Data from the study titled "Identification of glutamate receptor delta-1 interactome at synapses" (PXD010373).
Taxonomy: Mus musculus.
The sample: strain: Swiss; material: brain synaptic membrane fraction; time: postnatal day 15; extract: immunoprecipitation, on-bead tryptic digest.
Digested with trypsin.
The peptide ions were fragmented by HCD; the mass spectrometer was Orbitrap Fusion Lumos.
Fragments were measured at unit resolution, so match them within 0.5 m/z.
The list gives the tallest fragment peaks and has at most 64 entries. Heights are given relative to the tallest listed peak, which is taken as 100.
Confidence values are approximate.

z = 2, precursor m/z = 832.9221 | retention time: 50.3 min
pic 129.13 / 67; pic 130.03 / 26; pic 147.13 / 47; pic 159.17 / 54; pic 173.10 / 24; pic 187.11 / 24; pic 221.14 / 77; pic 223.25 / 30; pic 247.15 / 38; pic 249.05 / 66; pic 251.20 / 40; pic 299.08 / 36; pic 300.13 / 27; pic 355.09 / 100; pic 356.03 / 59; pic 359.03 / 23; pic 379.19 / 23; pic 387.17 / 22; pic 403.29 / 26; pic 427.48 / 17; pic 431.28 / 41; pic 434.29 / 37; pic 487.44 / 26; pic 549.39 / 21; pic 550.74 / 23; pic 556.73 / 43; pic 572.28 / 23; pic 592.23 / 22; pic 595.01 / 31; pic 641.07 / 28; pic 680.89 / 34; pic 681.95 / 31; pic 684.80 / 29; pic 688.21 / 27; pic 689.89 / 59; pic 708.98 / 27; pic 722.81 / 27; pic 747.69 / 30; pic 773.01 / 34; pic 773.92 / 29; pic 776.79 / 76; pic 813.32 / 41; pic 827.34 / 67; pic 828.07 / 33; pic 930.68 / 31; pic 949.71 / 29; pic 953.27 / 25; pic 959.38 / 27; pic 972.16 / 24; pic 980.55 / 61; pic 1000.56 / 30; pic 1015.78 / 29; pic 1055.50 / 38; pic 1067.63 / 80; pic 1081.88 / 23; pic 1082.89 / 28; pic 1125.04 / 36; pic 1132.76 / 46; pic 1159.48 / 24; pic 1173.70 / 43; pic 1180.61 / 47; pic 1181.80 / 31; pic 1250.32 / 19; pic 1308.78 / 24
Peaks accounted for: 147.13 -> y1 +K, 359.03 -> y3 +LV, 747.69 -> y14^2, 572.28 -> b6, 129.13 -> y1-H2O
Match: GNALTDHTSANHSLVK - 0.65
Precursor neutral mass: 1663.830 Da